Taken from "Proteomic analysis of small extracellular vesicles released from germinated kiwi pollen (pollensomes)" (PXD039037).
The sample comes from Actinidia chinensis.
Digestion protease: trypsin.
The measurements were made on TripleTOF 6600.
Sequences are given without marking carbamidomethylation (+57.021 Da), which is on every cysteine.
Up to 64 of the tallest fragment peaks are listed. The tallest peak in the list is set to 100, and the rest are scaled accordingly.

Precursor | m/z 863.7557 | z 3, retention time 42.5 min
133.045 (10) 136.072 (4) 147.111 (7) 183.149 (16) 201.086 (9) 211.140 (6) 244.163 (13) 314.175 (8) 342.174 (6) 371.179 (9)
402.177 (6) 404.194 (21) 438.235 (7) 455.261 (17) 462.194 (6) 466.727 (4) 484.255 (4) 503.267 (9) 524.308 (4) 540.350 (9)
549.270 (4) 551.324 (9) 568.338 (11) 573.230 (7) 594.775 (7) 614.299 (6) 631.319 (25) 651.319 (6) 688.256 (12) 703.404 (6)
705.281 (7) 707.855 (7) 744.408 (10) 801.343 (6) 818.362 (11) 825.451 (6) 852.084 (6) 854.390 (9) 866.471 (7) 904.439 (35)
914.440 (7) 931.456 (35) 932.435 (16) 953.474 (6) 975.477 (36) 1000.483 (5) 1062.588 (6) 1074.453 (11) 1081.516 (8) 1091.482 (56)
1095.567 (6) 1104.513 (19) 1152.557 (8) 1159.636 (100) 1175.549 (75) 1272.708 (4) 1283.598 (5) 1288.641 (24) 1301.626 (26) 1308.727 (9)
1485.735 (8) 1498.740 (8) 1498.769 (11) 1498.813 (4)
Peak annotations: 147.111 y1; 244.163 y2; 404.194 y3; 503.267 y4; 631.319 y5; 744.408 y6; 904.439 y7; 975.477 y8; 1104.513 y9; 1175.549 y10; 1288.641 y11; 1498.769 y13; 705.281 b6; 818.362 b7; 931.456 b8; 1091.482 b9; 1301.626 b11; 1485.735 b13; 614.299 y5-NH3; 573.230 b5-NH3; 688.256 b6-NH3; 801.343 b7-NH3; 914.440 b8-NH3; 1074.453 b9-NH3; 1283.598 b11-H2O; 201.086 internal AE; 402.177 internal CIQ; 462.194 internal FGQE; 484.255 internal ILCP; 524.308 internal PLIAE
Possible peptides:
1) QFGQEDILCPLIAEACIQVCPK: high, 99%
Mods: only the fixed ones; Theoretical neutral mass: 2588.2437 Da; Matched intensity: 59%; Neutral mass: 2588.245 Da; Stretches of unproven order: Q1-D6, P10-L11